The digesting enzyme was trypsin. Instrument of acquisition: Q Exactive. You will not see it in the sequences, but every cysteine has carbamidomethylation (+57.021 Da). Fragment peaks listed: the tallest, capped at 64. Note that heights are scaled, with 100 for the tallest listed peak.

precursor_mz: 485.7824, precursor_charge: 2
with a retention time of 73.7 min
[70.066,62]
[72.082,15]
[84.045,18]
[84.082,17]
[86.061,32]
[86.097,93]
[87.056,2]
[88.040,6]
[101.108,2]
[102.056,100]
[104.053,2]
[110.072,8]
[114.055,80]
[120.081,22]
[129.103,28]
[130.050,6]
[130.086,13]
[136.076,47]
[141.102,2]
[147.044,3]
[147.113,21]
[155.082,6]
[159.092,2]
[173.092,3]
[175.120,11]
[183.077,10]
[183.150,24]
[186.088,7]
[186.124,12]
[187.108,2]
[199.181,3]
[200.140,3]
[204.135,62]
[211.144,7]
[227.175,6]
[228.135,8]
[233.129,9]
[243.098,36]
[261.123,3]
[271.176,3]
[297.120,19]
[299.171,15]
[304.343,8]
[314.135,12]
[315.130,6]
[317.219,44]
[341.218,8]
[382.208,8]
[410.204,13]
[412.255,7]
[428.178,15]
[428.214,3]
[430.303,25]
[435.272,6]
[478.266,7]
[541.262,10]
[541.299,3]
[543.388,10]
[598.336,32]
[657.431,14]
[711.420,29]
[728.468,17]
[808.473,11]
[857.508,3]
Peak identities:
- y1 +K, 147.113
- y2 +G, 204.135
- y3 +L, 317.219
- y4 +L, 430.303
- y5 +L, 543.388
- y6 +N, 657.431
- y7 +A, 728.468
- y8 +E, 857.508
- b1 +(ac)-A, 114.055
- b2 +E, 243.098
- b3 +A, 314.135
- b4 +N, 428.178
- b5 +L, 541.262
- y1-H2O, 129.103
- y1-NH3, 130.086
- y2-H2O, 186.124
- y2-NH3, 187.108
- a1, 86.061
- int. AN, 186.088
- int. LL-CO, 199.181
- int. NL-CO, 200.140
- int. LL, 227.175
- int. NL, 228.135
- int. EAN-H2O, 297.120
- int. ANL, 299.171
- int. EAN, 315.130
- int. NLL, 341.218
- int. ANLL, 412.255
- int. EANL, 428.214
- imm(E-H2O), 84.045
- imm(K-NH3), 84.082
- imm(L/I), 86.097
- imm(N), 87.056
- imm(K), 101.108
- imm(E), 102.056
Matches:
1) (ac)-AEANLLLGK - high
PTMs: acetylation on the N-terminus
Chemical formula: C43H75N11O14
Matched intensity: 67%
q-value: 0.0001
Measured neutral mass: 969.550 Da
Order not fixed by the main ion series: none